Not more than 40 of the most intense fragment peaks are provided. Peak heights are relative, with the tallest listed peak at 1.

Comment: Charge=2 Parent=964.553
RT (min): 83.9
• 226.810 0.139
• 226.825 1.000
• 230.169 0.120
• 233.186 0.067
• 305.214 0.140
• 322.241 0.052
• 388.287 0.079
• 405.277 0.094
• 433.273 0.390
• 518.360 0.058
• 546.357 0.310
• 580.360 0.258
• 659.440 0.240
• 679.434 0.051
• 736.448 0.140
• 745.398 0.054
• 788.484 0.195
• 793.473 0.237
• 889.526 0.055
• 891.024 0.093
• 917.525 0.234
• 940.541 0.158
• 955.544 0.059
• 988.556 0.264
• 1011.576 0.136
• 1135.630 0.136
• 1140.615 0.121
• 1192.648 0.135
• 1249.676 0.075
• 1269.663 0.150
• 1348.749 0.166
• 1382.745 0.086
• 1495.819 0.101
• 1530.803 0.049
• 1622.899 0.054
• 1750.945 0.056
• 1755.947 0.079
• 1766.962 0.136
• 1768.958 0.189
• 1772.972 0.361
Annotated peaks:
580.36	y2
679.43	y3
736.45	y4
793.47	y5
940.54	y6
1011.58	y7
1140.62	y8
1269.66	y9
1382.75	y10
1495.82	y11
433.27	b1
546.36	b2
659.44	b3
788.48	b4
917.53	b5
988.56	b6
1135.63	b7
1192.65	b8
1249.68	b9
1348.75	b10
891.02	b11^2
405.28	a1
518.36	a2
889.53	a5
955.54	precursor-18^2
305.21	whole tag
Top candidate: (+304.21)-QLLEEAFGGVK(+304.21)E, 99%
Modifications: a TMTpro tag on the N-terminus and a TMTpro tag on K11; Formula: C75[13C]14H144N16[15N]4O26; Calculated mass: 1927.0912 Da; Cleavages seen: 11 of 11; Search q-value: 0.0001; Observed mass: 1927.091 Da; Stretches of unproven order: none

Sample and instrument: The proteins underwent trypsin digestion. Note that the instrument was Orbitrap Fusion Lumos.